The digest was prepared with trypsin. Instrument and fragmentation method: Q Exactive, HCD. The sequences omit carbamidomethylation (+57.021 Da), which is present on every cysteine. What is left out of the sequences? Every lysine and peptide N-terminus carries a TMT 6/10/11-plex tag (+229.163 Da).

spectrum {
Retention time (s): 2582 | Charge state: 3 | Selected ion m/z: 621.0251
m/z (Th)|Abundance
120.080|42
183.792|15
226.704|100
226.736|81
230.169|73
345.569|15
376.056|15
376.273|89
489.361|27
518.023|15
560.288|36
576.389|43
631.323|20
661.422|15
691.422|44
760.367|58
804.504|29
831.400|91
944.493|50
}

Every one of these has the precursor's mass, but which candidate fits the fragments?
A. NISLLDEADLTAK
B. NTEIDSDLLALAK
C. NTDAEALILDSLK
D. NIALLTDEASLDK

It is C, NTDAEALILDSLK. Series b and y, matched ions: 2 for A, 1 for B, 10 for C and 2 for D.

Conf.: 99%
Fragment assignments:
230.169,cleaved tag
376.273,y1
489.361,y2
560.288,b3
576.389,y3
631.323,b4
691.422,y4
760.367,b5
804.504,y5
831.400,b6
944.493,b7